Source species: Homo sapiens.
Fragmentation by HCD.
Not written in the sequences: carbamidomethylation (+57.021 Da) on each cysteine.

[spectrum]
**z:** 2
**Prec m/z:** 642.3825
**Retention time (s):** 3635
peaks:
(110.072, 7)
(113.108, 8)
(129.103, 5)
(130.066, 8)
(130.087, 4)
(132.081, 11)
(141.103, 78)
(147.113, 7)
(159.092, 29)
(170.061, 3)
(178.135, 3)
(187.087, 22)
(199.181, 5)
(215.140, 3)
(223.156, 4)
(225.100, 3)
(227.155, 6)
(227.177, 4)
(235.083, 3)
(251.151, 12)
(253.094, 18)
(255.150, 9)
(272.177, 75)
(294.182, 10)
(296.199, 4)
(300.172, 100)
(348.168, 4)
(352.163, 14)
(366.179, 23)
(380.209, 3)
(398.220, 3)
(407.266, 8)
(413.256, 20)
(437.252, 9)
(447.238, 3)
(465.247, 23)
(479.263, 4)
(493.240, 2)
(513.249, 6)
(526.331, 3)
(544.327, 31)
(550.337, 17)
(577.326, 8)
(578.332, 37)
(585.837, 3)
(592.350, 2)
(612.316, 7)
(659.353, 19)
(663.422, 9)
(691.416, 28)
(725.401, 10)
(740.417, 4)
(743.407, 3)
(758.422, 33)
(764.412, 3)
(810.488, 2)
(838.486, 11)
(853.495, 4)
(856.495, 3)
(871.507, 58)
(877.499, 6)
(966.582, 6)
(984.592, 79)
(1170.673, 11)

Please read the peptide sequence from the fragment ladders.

Converting the precursor at m/z 642.3825 (2+) to neutral mass gives 1282.750 Da.

y ions in order from the C-terminus, measured from water plus a proton (19.018):
y1 147.113: +128.095 = K
y2 294.182: +147.069 = F
y3 407.266: +113.084 = L/I
y4 544.327: +137.061 = H
y5 659.353: +115.026 = D
y6 758.422: +99.069 = V
y7 871.507: +113.085 = L/I
y8 984.592: +113.085 = L/I
y9 1170.673: +186.081 = W
Mass difference, last y ion to MH+: 113.08 = L/I

With a proton (1.007) as the starting point, the b ladder from the N-terminus reads:
b2 300.172: +299.165 = possibly L/I + W
b3 413.256: +113.084 = L/I
b ion 877.499: +464.243 = an unresolved gap
End of the b ladder to MH+ - H2O: 388.25 = an unresolved gap

Peptide: IWLLVDHLFK | calculated mass: 1282.744 Da. The mass differences alone cannot distinguish L from I.

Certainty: high
Explained peaks:
ion	m/z
imm(H)	110.072
y1-H2O	129.103
y1-NH3	130.087
y1	147.113
imm(W)	159.092
int. LL-CO	199.181
int. HL-CO	223.156
int. DH-CO	225.100
int. LL	227.177
int. HL	251.151
int. DH	253.094
a2	272.177
y2	294.182
b2	300.172
int. VDH	352.163
int. DHL	366.179
int. HLF	398.220
y3	407.266
b3	413.256
int. LVDH	465.247
int. DHLF	513.249
y4	544.327
y9-NH3²⁺	577.326
y9²⁺	585.837
y5	659.353
y6-H2O	740.417
y6	758.422
y7-H2O	853.495
y7	871.507
b7	877.499
y8-H2O	966.582
y8	984.592
y9	1170.673